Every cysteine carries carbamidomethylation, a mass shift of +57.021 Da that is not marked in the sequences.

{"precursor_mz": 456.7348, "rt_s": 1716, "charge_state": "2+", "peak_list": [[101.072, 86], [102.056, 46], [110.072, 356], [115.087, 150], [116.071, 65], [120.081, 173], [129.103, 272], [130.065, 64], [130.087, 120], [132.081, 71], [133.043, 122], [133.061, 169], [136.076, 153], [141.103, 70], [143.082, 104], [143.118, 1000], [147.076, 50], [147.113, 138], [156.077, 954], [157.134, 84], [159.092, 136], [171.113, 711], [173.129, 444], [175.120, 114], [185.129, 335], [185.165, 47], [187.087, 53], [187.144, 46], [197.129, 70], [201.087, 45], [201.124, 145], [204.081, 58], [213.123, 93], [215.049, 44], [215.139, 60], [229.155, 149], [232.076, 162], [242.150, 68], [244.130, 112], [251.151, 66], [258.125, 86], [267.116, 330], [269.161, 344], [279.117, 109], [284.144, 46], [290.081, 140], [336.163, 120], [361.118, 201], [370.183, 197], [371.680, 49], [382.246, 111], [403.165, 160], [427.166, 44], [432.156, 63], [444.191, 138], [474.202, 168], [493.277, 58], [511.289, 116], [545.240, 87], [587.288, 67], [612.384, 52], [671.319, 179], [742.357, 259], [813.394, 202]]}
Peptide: VAACELLH
How sure: 0.99
Mods: only the fixed ones | Elemental formula: C39H65N11O12S | Mass error: +1.7 ppm | Explained intensity: 57% | Cleavages seen: 7 of 7 | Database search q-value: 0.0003 | Source protein: DNA-dependent protein kinase catalytic subunit (PRKDC, P78527) | Organism: Homo sapiens | Peptide ends: one end was not made by the enzyme | Stretches of unproven order: none
Annotation:
immonium E 102.056
immonium H 110.072
internal AA-CO 115.087
immonium C(cam) 133.043
internal AA 143.082
a(2) 143.118
y(1) 156.077
b(2) 171.113
internal AC-CO 204.081
internal AC 232.076
b(3) 242.150
y(2)-H2O 251.151
y(2) 269.161
internal CE 290.081
y(5)++ 336.163
internal ACE 361.118
y(6)++ 371.680
y(3) 382.246
internal CEL 403.165
internal AACE 432.156
internal ACEL 474.202
y(4)-H2O 493.277
y(4) 511.289
y(5) 671.319
y(6) 742.357
y(7) 813.394

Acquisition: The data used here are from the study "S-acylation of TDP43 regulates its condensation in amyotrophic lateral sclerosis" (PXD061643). The biological material was derived from Homo sapiens. Conditions of this sample: strain: SH-SY5Y; material: cells; genotype: TurboID-TDP43 wild type; extract: streptavidin pull-down. Digest: trypsin. Mass spectrometer Q Exactive, fragmentation HCD.